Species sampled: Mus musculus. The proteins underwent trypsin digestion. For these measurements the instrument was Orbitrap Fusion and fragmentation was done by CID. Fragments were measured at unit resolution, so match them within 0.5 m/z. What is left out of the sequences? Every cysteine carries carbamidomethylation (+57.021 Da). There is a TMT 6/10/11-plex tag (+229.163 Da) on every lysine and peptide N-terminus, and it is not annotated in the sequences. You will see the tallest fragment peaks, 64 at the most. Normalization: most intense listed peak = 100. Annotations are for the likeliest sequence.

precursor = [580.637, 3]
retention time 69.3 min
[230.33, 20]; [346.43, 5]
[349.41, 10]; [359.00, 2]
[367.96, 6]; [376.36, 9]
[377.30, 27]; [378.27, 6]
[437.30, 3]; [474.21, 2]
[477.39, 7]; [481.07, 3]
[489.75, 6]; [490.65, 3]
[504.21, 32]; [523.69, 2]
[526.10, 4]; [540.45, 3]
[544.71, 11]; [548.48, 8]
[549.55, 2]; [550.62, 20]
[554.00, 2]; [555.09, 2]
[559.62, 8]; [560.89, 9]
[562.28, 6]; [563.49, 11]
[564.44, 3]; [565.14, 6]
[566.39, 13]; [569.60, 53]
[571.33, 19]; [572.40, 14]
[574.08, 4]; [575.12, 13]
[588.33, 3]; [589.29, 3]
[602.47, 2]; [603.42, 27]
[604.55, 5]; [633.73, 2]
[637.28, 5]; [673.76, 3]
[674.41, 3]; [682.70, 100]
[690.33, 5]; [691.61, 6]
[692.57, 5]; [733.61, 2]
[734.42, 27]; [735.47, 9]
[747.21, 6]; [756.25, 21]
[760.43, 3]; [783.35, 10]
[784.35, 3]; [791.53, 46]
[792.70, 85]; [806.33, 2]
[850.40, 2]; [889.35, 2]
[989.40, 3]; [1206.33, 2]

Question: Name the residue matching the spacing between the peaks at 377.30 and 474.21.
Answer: The step is 96.91; proline (P) has residue mass 97.05 and matches it.

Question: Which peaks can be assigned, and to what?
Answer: 349.41 (a1), 376.36 (y1), 377.30 (b1), 378.27 (b1 iso1), 474.21 (b2), 477.39 (y2), 504.21 (b6^2), 569.60 (y7^2), 603.42 (b3), 604.55 (b3 iso1), 682.70 (y9^2 or b9^2), 690.33 (b4), 734.42 (y4), 735.47 (y4 iso1), 850.40 (b5)

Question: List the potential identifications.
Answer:
1) FPESCRPCTK | confident, 99%

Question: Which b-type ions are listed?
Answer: b1, b2, b3, b4, b5 and b6.

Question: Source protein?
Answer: Tumor necrosis factor receptor superfamily member 22 (Tnfrsf22, Q9ER62), residues 137 to 146 (not unique: other genes encoding it, 1).

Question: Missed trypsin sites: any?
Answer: Missed sites: 0.